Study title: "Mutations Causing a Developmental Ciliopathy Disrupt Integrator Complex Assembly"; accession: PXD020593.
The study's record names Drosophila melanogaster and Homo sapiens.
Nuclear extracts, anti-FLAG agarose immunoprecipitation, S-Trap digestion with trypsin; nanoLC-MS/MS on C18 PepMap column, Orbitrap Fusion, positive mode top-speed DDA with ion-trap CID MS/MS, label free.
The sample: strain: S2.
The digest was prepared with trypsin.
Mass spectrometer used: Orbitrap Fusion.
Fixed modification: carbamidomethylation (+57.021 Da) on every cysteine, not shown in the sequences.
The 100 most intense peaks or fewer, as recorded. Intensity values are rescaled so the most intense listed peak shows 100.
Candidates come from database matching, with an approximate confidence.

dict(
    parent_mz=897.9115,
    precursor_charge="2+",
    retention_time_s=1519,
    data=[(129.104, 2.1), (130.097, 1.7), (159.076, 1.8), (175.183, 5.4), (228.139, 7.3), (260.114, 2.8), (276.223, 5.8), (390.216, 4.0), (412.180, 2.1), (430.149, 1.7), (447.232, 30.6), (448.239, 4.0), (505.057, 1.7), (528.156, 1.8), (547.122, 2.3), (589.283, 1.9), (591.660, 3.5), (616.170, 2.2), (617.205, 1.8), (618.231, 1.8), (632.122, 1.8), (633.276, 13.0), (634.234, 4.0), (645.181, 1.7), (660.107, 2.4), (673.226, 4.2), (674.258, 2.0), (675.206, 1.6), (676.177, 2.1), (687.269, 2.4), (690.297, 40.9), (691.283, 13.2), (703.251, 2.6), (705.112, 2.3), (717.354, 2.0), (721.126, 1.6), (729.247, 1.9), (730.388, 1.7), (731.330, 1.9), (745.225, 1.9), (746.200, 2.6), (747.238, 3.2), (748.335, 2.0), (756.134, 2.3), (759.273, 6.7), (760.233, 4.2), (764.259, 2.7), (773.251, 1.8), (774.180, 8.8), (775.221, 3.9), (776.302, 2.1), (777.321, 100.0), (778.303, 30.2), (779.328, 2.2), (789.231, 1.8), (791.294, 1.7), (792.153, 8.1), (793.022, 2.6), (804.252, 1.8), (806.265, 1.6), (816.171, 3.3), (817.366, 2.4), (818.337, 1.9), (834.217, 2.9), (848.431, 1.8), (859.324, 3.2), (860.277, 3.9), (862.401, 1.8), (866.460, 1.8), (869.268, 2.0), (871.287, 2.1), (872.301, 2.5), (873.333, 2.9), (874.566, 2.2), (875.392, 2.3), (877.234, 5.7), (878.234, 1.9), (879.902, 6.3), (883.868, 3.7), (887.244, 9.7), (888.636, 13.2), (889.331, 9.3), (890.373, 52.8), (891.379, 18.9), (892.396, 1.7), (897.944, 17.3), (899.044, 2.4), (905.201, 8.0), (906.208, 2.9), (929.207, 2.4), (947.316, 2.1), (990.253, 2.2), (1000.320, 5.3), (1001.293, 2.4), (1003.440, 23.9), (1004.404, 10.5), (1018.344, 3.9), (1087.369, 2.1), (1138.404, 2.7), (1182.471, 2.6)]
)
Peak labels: 159.076 -> b2 +TG, 633.276 -> b7, 690.297 -> b8 +G, 890.373 -> b10 +AE, 228.139 -> y2-H2O, 891.379 -> b10 13C, 892.396 -> b10 13C2
Peptide: TGTTGQSGAESGTTEPSAR
Reliability: 35%
Precursor neutral mass: 1793.808 Da